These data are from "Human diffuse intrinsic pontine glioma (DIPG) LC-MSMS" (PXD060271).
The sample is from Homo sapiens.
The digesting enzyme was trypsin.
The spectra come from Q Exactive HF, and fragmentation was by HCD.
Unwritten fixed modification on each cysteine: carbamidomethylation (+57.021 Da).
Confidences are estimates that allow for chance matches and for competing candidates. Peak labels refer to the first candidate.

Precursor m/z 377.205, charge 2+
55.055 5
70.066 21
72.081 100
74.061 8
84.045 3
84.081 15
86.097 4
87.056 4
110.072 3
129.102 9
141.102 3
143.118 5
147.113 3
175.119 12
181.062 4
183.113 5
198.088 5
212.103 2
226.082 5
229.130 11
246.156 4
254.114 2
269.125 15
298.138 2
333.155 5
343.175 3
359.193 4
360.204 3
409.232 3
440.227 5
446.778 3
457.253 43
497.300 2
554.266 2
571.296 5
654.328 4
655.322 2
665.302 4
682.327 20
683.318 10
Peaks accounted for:
175.12: y1
246.16: y2
360.20: y3
457.25: y4
229.13: y4^2
571.30: y5
654.33: y6
183.11: b2
343.18: y3-NH3
440.23: y4-NH3
554.27: y5-NH3
198.09: internal-T[Dehydrated]N
212.10: internal-NP
70.07: Imm-P
72.08: Imm-V
87.06: Imm-N
Suggested sequence: VT[Dehydrated]NPNAR 90%
Chemical formula: C31H52N12O10; Theoretical neutral mass: 752.3929 Da; Explained intensity: 62%; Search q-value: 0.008; Source protein: Large ribosomal subunit protein eL32 (RPL32, P62910); Residues whose order the peaks leave open: none